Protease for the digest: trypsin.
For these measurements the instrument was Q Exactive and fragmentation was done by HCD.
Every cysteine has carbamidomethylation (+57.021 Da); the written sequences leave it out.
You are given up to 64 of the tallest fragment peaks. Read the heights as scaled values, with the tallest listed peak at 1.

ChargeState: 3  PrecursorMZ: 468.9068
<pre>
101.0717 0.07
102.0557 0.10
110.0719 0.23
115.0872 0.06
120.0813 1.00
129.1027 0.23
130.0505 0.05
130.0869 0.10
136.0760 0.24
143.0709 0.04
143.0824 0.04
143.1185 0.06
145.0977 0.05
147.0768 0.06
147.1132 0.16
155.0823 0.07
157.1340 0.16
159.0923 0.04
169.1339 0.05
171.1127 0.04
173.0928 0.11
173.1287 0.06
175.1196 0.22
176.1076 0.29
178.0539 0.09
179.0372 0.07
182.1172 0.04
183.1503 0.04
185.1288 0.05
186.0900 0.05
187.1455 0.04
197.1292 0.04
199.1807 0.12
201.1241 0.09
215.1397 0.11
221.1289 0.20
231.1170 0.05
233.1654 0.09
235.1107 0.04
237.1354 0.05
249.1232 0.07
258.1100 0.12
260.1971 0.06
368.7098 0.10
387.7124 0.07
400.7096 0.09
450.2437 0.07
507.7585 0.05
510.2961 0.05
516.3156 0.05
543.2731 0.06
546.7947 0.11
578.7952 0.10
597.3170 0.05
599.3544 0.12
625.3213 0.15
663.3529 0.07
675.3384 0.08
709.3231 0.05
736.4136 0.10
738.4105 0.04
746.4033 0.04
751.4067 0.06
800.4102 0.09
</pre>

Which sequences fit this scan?
FTAADVHM[Oxidation]EVLR - high, 99%

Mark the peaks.
immonium E = 102.0557; immonium H = 110.0719; immonium F = 120.0813; y1+ = 175.1196; a2+ = 221.1289; b2+ = 249.1232; internal-AAD = 258.1100; y6-CH4SO++ = 368.7098; y6++ = 400.7096; y7++ = 450.2437; y8++ = 507.7585; y4+ = 516.3156; y9++ = 543.2731; y10-CH4SO++ = 546.7947; y10++ = 578.7952; y5-CH4SO+ = 599.3544; y5+ = 663.3529; y6-CH4SO+ = 736.4136; y6+ = 800.4102

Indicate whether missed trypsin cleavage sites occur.
Missed cleavages: none.